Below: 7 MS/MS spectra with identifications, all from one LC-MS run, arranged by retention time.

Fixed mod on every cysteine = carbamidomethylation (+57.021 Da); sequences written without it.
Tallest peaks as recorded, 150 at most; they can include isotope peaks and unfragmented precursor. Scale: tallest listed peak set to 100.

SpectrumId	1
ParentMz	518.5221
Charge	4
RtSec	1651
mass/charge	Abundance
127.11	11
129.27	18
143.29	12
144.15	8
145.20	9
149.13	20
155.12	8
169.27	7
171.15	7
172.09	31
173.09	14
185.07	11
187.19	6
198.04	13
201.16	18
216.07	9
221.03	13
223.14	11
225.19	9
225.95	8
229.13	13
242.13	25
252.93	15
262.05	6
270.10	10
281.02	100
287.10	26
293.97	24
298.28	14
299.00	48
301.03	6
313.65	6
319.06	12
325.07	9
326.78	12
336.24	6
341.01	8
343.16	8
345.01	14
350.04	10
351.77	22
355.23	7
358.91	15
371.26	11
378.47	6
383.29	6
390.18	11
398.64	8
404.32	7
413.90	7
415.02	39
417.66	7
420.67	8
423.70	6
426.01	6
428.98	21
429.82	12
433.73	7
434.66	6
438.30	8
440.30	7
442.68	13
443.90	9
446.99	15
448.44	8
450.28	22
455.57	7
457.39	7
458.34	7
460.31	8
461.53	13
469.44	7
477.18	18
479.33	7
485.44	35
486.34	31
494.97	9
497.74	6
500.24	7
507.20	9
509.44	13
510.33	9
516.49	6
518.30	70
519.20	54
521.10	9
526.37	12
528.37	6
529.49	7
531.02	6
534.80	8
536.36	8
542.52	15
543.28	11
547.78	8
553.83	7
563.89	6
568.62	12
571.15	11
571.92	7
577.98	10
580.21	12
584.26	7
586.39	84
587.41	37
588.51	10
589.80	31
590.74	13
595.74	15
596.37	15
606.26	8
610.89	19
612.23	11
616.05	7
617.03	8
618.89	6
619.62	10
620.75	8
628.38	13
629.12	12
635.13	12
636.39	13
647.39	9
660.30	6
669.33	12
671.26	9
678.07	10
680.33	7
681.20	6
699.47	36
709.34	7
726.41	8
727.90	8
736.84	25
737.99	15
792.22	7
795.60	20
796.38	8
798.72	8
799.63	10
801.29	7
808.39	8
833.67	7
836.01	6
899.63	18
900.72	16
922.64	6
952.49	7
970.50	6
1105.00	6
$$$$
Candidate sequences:
1. NGDPSKGETNTATVLPVKDK, near certain, 99%
Modified residues: none | Error: -0.0 ppm | Cleavages seen: 8 of 19
Peak labels:
* 155.12 = b2-NH3+
* 172.09 = b2+
* 270.10 = b3-NH3+
* 287.10 = b3+
* 390.18 = y3+
* 536.36 = y10++
* 586.39 = y5+
* 587.41 = y5+ iso1
* 699.47 = y6+
* 736.84 = y14++
* 899.63 = y8+

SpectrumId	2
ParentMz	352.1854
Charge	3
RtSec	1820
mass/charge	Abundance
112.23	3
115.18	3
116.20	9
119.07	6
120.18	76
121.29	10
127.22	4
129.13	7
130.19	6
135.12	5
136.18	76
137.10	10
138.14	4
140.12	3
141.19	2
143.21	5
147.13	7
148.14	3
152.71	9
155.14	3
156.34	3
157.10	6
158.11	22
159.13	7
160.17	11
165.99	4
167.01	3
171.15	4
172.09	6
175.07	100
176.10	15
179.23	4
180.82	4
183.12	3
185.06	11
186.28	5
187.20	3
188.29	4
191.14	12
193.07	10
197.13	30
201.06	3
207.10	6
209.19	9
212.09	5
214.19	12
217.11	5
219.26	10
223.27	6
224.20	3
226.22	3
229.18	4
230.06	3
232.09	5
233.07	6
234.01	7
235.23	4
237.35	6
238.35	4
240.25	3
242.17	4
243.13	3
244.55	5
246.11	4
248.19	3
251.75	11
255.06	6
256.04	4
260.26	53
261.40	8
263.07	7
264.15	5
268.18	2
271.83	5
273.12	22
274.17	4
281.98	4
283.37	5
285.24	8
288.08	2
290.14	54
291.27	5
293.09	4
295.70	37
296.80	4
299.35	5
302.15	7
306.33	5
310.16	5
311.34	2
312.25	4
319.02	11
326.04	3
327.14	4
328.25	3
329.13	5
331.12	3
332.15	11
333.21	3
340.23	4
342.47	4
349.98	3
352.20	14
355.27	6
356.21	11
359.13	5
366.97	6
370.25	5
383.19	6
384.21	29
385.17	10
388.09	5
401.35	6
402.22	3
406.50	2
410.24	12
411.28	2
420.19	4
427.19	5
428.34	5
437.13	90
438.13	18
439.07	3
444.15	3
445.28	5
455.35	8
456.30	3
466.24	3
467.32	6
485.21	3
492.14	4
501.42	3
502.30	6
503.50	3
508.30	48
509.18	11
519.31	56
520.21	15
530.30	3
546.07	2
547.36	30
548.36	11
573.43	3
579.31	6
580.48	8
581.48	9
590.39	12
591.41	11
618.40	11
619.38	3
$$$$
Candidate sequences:
1. GRLGYAFDR, near certain, 99%
Modified residues: none | Error: -1.1 ppm | Cleavages seen: 6 of 8
Peak labels:
* 120.18 = F immonium
* 136.18 = Y immonium
* 158.11 = y1-NH3+
* 175.07 = y1+
* 197.13 = b2-NH3+
* 214.19 = b2+
* 219.26 = y3++
* 273.12 = y2-NH3+
* 290.14 = y2+
* 384.21 = b4+
* 385.17 = b4+ iso1
* 437.13 = y3+
* 438.13 = y3+ iso1
* 508.30 = y4+
* 509.18 = y4+ iso1
* 547.36 = b5+
* 548.36 = b5+ iso1
* 618.40 = b6+
* 619.38 = b6+ iso1

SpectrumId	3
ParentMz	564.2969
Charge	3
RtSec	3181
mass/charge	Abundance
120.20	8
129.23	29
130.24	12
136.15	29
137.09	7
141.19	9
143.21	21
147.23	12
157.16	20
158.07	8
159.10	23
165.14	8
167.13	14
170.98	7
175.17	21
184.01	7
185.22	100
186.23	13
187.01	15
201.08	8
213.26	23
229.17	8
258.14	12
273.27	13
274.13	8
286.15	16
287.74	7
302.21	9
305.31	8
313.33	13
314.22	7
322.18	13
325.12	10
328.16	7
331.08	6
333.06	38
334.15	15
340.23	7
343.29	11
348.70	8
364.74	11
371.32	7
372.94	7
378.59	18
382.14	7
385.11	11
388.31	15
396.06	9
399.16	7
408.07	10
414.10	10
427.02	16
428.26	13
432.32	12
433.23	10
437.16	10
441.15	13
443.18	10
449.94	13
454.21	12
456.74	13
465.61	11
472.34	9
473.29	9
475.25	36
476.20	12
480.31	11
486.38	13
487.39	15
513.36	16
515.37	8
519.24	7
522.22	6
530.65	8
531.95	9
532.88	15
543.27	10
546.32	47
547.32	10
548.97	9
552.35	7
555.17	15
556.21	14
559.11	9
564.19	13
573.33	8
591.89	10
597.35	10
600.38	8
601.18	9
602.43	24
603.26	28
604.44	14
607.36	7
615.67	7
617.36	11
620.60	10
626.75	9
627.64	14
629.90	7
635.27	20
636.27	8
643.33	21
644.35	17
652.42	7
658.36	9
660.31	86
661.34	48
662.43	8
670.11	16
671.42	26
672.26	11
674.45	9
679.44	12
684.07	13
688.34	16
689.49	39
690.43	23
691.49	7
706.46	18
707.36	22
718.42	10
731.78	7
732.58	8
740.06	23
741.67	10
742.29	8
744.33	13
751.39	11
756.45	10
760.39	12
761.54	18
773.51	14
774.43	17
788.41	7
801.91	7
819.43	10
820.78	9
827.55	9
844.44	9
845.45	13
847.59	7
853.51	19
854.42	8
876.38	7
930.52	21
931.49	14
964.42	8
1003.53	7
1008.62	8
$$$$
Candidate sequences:
1. IVPSASEYAINASNVR, near certain, 99%
Modified residues: none | Error: +0.2 ppm | Cleavages seen: 8 of 15 | Protein's organism: Methylorubrum extorquens
Peak labels:
* 136.15 = Y immonium
* 157.16 = y1-H2O+
* 175.17 = y1+
* 185.22 = a2+
* 213.26 = b2+
* 371.32 = y3-NH3+
* 388.31 = y3+
* 475.25 = y4+
* 476.20 = y4+ iso1
* 546.32 = y5+
* 547.32 = y5+ iso1
* 573.33 = b11++
* 643.33 = y6-NH3+ or b13-H2O++
* 652.42 = b13++
* 660.31 = y6+
* 661.34 = y6+ iso1
* 740.06 = y14++
* 756.45 = y7-NH3+
* 773.51 = y7+
* 844.44 = y8+
* 847.59 = b8+

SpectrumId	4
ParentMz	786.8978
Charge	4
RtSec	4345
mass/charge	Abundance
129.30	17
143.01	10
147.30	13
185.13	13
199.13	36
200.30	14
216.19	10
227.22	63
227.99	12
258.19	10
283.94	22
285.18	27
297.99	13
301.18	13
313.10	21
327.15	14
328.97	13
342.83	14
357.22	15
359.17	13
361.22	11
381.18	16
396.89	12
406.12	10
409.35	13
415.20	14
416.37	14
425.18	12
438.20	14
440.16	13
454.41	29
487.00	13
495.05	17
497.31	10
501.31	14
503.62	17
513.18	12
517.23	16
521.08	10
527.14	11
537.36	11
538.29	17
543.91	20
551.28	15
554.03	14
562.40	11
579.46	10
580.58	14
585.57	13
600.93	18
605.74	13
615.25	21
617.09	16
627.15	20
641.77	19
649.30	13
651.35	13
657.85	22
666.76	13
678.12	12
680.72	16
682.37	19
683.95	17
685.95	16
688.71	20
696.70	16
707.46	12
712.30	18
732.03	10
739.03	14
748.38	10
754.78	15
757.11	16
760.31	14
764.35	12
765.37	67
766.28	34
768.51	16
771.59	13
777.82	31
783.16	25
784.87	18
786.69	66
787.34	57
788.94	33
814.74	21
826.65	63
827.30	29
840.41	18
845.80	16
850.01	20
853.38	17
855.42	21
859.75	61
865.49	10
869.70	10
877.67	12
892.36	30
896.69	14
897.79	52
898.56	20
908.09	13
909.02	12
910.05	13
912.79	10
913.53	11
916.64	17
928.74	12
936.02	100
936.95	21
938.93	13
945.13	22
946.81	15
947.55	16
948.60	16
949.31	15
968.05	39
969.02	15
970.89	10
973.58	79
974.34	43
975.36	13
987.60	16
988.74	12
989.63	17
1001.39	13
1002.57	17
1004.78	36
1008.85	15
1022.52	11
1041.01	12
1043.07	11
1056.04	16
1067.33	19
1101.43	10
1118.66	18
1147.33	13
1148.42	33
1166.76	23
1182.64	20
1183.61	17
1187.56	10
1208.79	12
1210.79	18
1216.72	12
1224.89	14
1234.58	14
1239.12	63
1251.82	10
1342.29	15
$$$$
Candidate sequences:
1. LLLNDVLACEGGDATRETCLERIEPATK, near certain, 99%
Modified residues: only the fixed ones | Error: +1.0 ppm | Cleavages seen: 12 of 27
Peak labels:
* 147.30 = y1+
* 199.13 = a2+
* 227.22 = b2+
* 416.37 = y4+
* 454.41 = b4+
* 765.37 = y20+++
* 788.94 = y21+++
* 826.65 = y22+++
* 850.01 = b16++
* 859.75 = y23+++
* 897.79 = y24+++
* 936.02 = y25+++
* 1002.57 = y18++
* 1147.33 = y20++
* 1182.64 = y21++
* 1216.72 = y10+
* 1239.12 = y22++

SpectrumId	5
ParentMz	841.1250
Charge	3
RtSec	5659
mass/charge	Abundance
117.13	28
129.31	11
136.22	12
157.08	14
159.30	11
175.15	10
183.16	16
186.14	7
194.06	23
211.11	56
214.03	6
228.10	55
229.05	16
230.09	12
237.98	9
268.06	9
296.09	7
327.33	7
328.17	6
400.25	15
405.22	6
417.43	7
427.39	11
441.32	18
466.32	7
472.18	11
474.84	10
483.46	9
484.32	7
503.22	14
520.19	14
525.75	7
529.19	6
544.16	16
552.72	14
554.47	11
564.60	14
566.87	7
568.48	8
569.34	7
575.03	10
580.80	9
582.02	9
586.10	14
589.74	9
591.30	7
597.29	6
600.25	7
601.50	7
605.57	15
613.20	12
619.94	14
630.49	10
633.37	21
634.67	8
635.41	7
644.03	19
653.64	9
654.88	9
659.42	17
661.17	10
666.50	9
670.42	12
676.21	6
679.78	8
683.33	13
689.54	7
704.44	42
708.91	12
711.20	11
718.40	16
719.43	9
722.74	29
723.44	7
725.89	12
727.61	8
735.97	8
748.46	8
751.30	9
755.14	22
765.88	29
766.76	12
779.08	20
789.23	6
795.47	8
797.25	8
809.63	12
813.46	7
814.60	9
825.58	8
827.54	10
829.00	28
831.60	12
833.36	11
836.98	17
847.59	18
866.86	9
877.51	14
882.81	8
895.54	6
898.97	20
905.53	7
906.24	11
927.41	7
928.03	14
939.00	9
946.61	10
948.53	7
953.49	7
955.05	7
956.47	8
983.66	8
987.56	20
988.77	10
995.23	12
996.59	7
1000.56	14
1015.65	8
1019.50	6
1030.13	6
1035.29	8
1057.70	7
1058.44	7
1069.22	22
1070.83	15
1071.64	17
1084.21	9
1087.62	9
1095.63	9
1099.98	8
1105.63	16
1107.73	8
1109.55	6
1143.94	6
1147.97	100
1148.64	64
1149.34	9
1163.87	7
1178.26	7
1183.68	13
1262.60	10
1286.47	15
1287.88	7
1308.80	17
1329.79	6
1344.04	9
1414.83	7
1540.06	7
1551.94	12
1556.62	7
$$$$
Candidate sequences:
1. VQPGDTILFHAAAGGVGLIATQWAK, very likely, 90%
Modified residues: none | Error: +1.7 ppm | Cleavages seen: 7 of 24
Peak labels:
* 159.30 = W immonium
* 211.11 = b2-NH3+
* 228.10 = b2+
* 633.37 = y5+
* 704.44 = y6+
* 711.20 = b7+
* 718.40 = b15++
* 906.24 = y18++
* 987.56 = y9+
* 1070.83 = y21++
* 1147.97 = y23++

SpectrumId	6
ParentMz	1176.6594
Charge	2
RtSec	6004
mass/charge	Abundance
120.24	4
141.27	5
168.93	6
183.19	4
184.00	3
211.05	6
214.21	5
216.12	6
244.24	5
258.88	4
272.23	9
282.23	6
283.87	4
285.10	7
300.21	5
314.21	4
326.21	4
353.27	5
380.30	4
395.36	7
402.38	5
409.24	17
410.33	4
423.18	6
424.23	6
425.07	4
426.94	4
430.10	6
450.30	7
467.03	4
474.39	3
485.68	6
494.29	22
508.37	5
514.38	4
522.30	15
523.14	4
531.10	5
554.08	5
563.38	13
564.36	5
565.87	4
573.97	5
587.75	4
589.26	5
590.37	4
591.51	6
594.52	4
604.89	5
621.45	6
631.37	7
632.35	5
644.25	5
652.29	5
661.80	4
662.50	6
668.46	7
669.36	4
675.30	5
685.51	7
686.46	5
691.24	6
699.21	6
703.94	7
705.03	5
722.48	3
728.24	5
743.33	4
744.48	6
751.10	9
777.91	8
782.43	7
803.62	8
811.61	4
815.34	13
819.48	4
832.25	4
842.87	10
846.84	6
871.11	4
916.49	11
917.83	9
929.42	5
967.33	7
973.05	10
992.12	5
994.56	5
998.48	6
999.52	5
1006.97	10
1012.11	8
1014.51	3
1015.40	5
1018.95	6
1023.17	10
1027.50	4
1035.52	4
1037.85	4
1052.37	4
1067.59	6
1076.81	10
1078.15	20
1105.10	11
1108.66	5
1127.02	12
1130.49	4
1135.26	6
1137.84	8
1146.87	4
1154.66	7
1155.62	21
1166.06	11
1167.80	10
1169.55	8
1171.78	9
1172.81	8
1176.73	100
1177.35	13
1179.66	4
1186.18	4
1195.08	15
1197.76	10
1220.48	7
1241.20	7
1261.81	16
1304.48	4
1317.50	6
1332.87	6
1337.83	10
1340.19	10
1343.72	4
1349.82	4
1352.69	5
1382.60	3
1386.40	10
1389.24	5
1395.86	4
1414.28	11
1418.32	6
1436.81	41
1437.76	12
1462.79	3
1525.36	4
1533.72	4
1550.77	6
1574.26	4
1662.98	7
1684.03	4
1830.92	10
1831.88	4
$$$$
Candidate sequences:
1. LPDPVPALIPALPAGPCTVNAIR, very likely, 90%
Modified residues: only the fixed ones | Error: +0.3 ppm | Cleavages seen: 8 of 22 | Protein's organism: Methylorubrum extorquens
Peak labels:
* 183.19 = a2+
* 211.05 = b2+
* 326.21 = b3+
* 423.18 = b4+
* 494.29 = a5+
* 522.30 = b5+
* 523.14 = b5+ iso1
* 803.62 = b8+
* 832.25 = y16++
* 916.49 = b9+
* 1155.62 = y11+
* 1167.80 = prec-H2O++
* 1197.76 = b12+
* 1436.81 = y14+
* 1437.76 = y14+ iso1
* 1662.98 = y16+
* 1830.92 = y18+
* 1831.88 = y18+ iso1

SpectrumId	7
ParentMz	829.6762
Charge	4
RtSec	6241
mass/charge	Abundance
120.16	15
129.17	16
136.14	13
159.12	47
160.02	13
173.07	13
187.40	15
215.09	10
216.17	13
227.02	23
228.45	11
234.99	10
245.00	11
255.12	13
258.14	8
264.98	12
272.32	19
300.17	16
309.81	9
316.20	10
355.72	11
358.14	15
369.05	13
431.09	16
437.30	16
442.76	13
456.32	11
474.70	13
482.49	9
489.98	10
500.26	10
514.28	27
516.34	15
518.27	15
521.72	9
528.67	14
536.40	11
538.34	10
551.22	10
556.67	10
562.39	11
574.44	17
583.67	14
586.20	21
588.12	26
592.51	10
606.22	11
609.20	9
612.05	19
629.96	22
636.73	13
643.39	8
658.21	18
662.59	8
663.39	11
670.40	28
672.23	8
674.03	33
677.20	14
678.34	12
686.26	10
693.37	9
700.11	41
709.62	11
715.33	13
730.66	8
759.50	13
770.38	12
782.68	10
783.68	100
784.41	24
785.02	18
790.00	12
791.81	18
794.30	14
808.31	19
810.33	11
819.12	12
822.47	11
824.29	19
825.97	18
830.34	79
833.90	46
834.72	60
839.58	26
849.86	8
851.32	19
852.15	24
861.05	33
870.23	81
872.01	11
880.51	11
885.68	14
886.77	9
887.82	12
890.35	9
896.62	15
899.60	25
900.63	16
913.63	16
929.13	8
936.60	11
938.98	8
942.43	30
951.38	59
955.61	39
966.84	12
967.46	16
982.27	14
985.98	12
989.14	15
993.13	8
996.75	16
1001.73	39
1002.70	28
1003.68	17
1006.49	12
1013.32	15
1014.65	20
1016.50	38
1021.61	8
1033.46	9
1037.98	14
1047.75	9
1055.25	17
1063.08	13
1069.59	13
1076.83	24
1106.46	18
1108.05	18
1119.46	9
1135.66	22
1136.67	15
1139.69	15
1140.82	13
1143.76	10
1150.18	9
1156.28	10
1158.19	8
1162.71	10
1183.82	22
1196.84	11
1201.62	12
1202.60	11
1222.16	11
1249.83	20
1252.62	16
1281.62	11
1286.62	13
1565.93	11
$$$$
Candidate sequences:
1. SKGNGLTIDEWLTYATPESLALFMYNKPR, near certain, 99%
Modified residues: none | Error: +3.4 ppm | Cleavages seen: 15 of 28 | Protein's organism: Methylorubrum extorquens
Peak labels:
* 120.16 = F immonium
* 136.14 = Y immonium
* 159.12 = W immonium
* 216.17 = b2+
* 255.12 = b3-H2O+ or y2-NH3+
* 272.32 = y2+
* 514.28 = y4+
* 658.21 = b7+ or b12++
* 677.20 = y5+
* 783.68 = y13++
* 790.00 = b14++
* 808.31 = y6+
* 833.90 = y14++
* 951.38 = y16++
* 955.61 = y7+
* 989.14 = b18++
* 1001.73 = y17++
* 1139.69 = y9+
* 1140.82 = y9+ iso1
* 1201.62 = b11+
* 1202.60 = b11+ iso1
* 1252.62 = y10+
* 1565.93 = y13+

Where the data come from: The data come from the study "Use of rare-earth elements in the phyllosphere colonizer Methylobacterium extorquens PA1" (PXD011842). Source species: Methylorubrum extorquens PA1. For digestion, trypsin was used. These are HCD spectra acquired on Orbitrap Fusion. Fragment m/z values are accurate only to about 0.5.